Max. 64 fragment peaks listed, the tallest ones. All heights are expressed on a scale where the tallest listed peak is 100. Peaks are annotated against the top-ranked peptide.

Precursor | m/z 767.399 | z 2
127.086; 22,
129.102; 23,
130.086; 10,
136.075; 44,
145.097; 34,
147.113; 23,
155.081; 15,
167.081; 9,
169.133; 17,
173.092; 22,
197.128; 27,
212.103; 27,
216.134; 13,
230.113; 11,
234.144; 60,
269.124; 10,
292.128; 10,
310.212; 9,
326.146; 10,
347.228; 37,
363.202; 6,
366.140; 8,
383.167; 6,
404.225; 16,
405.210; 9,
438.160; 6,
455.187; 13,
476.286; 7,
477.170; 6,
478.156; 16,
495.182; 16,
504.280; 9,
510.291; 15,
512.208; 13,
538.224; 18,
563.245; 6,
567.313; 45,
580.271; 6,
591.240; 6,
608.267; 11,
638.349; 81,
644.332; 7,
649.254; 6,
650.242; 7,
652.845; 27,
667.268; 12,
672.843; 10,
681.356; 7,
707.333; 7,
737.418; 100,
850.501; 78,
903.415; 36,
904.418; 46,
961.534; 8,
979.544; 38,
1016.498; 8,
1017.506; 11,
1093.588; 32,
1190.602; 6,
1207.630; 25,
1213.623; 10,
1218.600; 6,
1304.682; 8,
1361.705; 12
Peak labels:
y1 147.113
y2 234.144
y3 347.228
y4 510.291
y5 567.313
y6 638.349
y7 737.418
y8 850.501
y9 979.544
y10 1093.588
y11 1207.630
y12 1304.682
y12²⁺ 652.845
y13 1361.705
y13²⁺ 681.356
b2 173.092
b3 230.113
y1-H2O 129.102
y1-NH3 130.086
y2-H2O 216.134
y9-H2O 961.534
y11-NH3 1190.602
y12-NH3²⁺ 644.332
y13-NH3²⁺ 672.843
b2-H2O 155.081
b3-H2O 212.103
b6-NH3 538.224
b7-NH3 667.268
a2 145.097
internal-GPN 269.124
internal-AGY 292.128
internal-PNN 326.146
internal-GPNN 383.167
internal-AGYL 405.210
internal-PNNE 455.187
imm. Y 136.075
Interpretation: TAGPNNEIVAGYLSK
Probability: 99%
Mods: none
Share of listed intensity explained: 72%
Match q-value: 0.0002
From protein: dynamin GTPase (AXG93_1838s1110, A0A176WGT2)
Taxon: Marchantia polymorpha
Specificity: one end was not made by the enzyme
Order not fixed by the main ion series: T1-A2

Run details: Source organism: Marchantia polymorpha. Proteins were proteolysed with trypsin. Spectra from Orbitrap Exploris 480, fragmentation method HCD.